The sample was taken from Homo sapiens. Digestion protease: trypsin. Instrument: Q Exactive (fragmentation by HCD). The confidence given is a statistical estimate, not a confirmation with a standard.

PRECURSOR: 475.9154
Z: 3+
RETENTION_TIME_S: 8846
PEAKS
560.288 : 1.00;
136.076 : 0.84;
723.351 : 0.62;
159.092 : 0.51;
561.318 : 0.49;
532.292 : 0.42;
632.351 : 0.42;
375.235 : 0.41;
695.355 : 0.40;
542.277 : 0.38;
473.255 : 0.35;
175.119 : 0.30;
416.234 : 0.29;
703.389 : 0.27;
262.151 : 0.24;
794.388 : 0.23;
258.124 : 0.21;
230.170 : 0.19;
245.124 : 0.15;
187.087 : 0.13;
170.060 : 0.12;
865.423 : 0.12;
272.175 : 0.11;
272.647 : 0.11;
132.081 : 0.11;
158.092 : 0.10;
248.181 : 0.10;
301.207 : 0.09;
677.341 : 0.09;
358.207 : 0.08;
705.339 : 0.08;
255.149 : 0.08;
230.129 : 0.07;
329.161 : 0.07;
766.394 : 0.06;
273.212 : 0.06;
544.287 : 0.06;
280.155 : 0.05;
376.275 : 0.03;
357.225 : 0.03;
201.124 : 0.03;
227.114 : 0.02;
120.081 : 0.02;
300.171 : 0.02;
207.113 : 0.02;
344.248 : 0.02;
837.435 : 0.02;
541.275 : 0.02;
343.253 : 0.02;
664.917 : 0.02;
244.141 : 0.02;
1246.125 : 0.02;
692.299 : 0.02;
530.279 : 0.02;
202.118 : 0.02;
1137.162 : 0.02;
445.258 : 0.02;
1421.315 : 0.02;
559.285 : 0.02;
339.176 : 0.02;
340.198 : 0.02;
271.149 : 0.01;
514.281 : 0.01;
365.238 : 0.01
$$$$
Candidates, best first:
1. (+229.16)-ADGSYAAWLSR | 0.99
Molecular formula: C61[13C]4H97N16[15N]O19
Mass error: -0.5 ppm
Intensity explained: 90%
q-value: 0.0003
Neutral mass: 1424.724 Da
Fragment annotation: 175.119: y1 +R; 262.151: y2 +S; 375.235: y3 +L; 561.318: y4 +W; 632.351: y5 +A; 703.389: y6 +A; 301.207: b1 +(+229.16)-A; 416.234: b2 +D; 473.255: b3 +G; 560.288: b4 +S; 723.351: b5 +Y; 794.388: b6 +A; 865.423: b7 +A; 158.092: y1-NH3; 244.141: y2-H2O; 245.124: y2-NH3; 357.225: y3-H2O; 358.207: y3-NH3; 544.287: y4-NH3; 272.647: y4-NH3 2+; 542.277: b4-H2O; 705.339: b5-H2O; 273.212: a1; 445.258: a3; 532.292: a4; 695.355: a5; 766.394: a6; 837.435: a7; 201.124: int. LS; 230.129: int. AW-CO; 258.124: int. AW; 272.175: int. WL-CO; 300.171: int. WL; 329.161: int. AAW; 136.076: Y immonium; 159.092: W immonium; 230.170: whole tag